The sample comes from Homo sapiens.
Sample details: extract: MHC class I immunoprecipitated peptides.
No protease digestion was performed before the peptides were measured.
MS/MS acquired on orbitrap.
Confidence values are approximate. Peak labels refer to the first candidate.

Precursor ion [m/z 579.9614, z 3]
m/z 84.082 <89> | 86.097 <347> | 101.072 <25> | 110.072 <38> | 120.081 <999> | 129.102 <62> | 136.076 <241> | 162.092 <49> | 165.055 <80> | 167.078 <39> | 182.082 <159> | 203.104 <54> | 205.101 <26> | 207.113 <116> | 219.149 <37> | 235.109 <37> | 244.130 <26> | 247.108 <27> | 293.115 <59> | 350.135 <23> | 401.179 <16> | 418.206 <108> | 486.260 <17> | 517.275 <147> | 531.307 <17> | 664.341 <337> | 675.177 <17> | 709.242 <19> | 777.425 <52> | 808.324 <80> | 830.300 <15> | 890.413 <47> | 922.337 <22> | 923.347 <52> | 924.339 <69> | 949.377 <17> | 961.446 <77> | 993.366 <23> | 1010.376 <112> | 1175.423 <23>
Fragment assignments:
m/z 418.206: y3 +QRD
m/z 517.275: y4 +V
m/z 664.341: y5 +F
m/z 777.425: y6 +I
m/z 244.130: b2 +KD
m/z 486.260: b4 +EI
m/z 890.413: b8
m/z 961.446: b9 +A
m/z 401.179: y3-NH3
m/z 203.104: int. TT
m/z 531.307: int. FVQR
m/z 84.082: imm(K-NH3)
m/z 86.097: imm(L/I)
m/z 101.072: imm(Q)
m/z 120.081: imm(F)
Peptide: KDEISTTDAIFVQRD - 99%
Mods: none | Calculated mass: 1736.8581 Da | Precursor mass error: +2.5 ppm | Explained intensity: 62% | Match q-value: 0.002 | Taxon: Homo sapiens | Neutral mass: 1736.862 Da